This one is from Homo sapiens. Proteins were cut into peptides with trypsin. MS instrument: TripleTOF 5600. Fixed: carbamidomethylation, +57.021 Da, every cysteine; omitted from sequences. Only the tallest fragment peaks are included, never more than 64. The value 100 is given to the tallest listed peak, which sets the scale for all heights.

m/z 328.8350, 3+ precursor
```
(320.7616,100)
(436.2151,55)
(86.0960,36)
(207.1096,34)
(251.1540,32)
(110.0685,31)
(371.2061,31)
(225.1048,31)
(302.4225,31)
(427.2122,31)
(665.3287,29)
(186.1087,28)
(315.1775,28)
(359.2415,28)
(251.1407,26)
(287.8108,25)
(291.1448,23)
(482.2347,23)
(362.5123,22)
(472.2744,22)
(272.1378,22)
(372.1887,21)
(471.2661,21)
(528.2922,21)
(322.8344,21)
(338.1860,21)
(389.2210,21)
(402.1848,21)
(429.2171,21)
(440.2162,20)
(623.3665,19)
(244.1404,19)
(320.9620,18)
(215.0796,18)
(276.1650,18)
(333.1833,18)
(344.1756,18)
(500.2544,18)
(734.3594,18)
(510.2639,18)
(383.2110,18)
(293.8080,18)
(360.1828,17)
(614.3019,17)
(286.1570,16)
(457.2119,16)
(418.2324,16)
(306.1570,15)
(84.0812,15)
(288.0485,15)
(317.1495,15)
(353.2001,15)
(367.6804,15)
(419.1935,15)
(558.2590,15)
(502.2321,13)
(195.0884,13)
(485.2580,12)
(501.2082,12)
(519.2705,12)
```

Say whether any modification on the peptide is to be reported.
No, nothing to report.

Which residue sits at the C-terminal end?
Lysine, written K.

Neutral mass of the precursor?
It is 983.483 Da, since (m/z − 1.00728) × 3 gives that value.

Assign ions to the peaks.
371.2061	y3 +SHK
186.1087	y3++
500.2544	y4 +E
734.3594	y6 +SF
367.6804	y6++
436.2151	y7++ +H
291.1448	y7+++
251.1540	b2 +LH
338.1860	b3 +S
485.2580	b4 +F
614.3019	b5 +E
353.2001	y3-H2O
427.2122	y7-H2O++
322.8344	parent-H2O+++
84.0812	imm. K-NH3
86.0960	imm. L/I

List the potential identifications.
#1 LHSFESHK - 0.95